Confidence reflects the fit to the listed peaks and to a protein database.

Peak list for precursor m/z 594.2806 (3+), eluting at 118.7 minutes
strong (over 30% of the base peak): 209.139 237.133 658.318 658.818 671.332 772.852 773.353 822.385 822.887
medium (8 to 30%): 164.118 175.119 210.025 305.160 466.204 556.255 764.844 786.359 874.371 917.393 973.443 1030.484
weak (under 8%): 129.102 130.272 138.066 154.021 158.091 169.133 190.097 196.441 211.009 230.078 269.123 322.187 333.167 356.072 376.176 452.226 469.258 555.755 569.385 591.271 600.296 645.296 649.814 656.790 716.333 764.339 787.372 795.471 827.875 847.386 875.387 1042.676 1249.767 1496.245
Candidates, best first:
1) HVNDERIMDAMFFR - 99%
Modified residues: none; Theoretical neutral mass: 1779.8185 Da; Error: +0.8 ppm; Matched intensity: 59%; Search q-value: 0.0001; Observed mass: 1779.820 Da
What each peak is:
* 158.091 = y1-NH3
* 175.119 = y1
* 209.139 = a2
* 230.078 = int ND
* 237.133 = b2
* 305.160 = y2-NH3
* 322.187 = y2
* 333.167 = b3-H2O
* 376.176 = b6(2+)
* 452.226 = y3-NH3
* 466.204 = b4
* 469.258 = y3
* 555.755 = b9(2+)
* 591.271 = b10(2+)
* 600.296 = y4
* 656.790 = b11(2+)
* 658.318 = y10(2+)
* 658.818 = y10(2+) 13C
* 671.332 = y5
* 764.339 = y12-NH3(2+)
* 772.852 = y12(2+)
* 786.359 = y6
* 822.385 = y13(2+)
* 917.393 = y7
* 1030.484 = y8

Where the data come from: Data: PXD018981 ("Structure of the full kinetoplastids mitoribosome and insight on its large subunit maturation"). Species in the dataset: Leishmania tarentolae and Trypanosoma cruzi cruzi. Digestion protease: trypsin. For these measurements the instrument was Q Exactive.